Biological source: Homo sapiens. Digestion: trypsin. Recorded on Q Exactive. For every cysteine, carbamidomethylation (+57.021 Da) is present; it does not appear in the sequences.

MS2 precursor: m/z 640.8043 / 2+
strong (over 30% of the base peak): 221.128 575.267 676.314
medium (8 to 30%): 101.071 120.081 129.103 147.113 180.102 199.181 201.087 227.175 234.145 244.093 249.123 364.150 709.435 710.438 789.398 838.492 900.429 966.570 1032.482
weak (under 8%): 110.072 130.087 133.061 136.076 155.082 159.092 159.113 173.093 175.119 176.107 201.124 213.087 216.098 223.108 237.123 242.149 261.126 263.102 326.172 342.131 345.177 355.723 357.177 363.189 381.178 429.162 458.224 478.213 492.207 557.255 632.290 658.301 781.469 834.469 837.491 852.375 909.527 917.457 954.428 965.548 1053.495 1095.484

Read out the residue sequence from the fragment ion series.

Neutral mass 1279.594 Da (precursor m/z 640.8043, 2+).

In the y series, reading runs from the C-terminus and begins at water plus a proton (19.018):
y1 147.113: +128.095 = K
y2 234.145: +87.032 = S
y3 363.189: +129.044 = E
y4 478.213: +115.024 = D
y5 575.267: +97.054 = P
y6 676.314: +101.047 = T
y7 789.398: +113.084 = L/I
y8 917.457: +128.059 = Q
y9 1032.482: +115.025 = D
Delta mass, final y ion to intact peptide (MH+): 248.12 = maybe F + T; order not shown

The b-ion series, read from the N-terminus, with a start of 1.007 (one proton):
b2 249.123: +248.116 = maybe F + T; order not shown
b3 364.150: +115.027 = D
b4 492.207: +128.057 = Q

Together the steps give <248.116>DQLTPDESK, with each open stretch written as its mass. Any L could be I.

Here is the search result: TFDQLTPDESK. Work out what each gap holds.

248.116 = TF (calculated 248.116)
Its calculated mass is 1279.593 Da, and the precursor gives 1279.594.

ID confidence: confident, 99%
Annotated peaks: 101.071: Imm-Q; 120.081: Imm-F; 129.103: y1-H2O; 130.087: y1-NH3; 147.113: y1; 213.087: internal PD; 216.098: internal DQ-CO; 221.128: a2; 234.145: y2; 242.149: internal QL; 244.093: internal DQ; 249.123: b2; 263.102: internal FD; 342.131: internal PDE; 345.177: y3-H2O; 357.177: internal DQL; 363.189: y3; 364.150: b3; 429.162: internal PDES; 458.224: internal DQLT; 478.213: y4; 492.207: b4; 557.255: y5-H2O; 575.267: y5; 632.290: precursor-NH3++; 658.301: y6-H2O; 676.314: y6; 789.398: y7; 900.429: y8-NH3; 917.457: y8; 1032.482: y9